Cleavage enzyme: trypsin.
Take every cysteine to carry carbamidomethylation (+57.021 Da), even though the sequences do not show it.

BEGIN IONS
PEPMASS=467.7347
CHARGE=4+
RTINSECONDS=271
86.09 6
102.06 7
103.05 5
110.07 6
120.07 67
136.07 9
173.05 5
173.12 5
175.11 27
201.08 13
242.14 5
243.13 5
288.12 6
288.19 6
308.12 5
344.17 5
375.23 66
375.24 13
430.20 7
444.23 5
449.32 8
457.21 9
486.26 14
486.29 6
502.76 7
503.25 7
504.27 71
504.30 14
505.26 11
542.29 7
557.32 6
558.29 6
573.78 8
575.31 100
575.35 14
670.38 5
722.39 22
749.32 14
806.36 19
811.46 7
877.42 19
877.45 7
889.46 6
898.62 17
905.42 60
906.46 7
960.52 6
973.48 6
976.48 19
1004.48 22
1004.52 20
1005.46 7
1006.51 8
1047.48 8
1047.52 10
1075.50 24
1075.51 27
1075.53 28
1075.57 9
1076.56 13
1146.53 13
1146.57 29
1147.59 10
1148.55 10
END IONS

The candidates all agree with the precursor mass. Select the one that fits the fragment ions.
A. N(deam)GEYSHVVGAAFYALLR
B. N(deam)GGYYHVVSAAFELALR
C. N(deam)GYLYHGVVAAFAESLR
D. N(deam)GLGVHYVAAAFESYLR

Which one? C, N(deam)GYLYHGVVAAFAESLR. b and y ions that find a matching peak: 1 for A, 1 for B, 12 for C and 1 for D.

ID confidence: fairly high, 95%
Fragment annotation:
mz,ion
375.23,y(3)
504.27,y(4)
575.31,y(5)
722.39,y(6)
173.05,b(2)
749.32,b(6)
806.36,b(7)
905.42,b(8)
1004.48,b(9)
1075.51,b(10)
1146.57,b(11)
573.78,b(11)^2
558.29,y(5)-NH3
308.12,a(3)
877.42,a(8)
976.48,a(9)
1047.52,a(10)
288.12,int. AES